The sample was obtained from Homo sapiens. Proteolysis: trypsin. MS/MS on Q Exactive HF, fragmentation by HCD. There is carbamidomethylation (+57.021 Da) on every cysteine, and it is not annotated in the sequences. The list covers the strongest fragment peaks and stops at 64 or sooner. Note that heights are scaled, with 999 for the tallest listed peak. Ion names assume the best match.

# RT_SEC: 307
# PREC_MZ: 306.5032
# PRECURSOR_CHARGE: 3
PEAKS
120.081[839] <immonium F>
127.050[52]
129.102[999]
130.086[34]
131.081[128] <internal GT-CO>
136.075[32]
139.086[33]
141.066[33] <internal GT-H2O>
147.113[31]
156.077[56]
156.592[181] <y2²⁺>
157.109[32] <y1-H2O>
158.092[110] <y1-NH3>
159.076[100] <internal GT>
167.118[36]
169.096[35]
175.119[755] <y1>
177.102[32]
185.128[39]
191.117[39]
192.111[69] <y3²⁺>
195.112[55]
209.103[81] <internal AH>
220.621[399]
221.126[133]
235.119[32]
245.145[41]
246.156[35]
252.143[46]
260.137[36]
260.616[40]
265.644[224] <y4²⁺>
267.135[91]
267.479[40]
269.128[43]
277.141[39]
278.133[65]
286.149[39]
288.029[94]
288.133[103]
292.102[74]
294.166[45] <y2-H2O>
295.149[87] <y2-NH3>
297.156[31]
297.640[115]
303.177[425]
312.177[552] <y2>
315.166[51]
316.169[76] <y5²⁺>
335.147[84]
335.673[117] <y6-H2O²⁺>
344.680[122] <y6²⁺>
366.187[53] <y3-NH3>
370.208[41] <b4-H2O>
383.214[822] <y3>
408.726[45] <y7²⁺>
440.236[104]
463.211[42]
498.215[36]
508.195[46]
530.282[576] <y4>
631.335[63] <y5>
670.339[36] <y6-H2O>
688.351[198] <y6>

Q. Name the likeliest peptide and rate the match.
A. TKGTFAHR
ID confidence: 0.99

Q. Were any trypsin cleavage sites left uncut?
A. 1 (after K2).

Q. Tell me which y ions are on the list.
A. y1, y2, y3, y4, y5, y6 and y7.

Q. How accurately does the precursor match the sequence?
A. Calculation gives m/z 306.5032, hence an error of -0.1 ppm.

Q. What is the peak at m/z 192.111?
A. You are looking at y3²⁺ at m/z 192.111, which corresponds to the last 3 residues (AHR), charge 2+.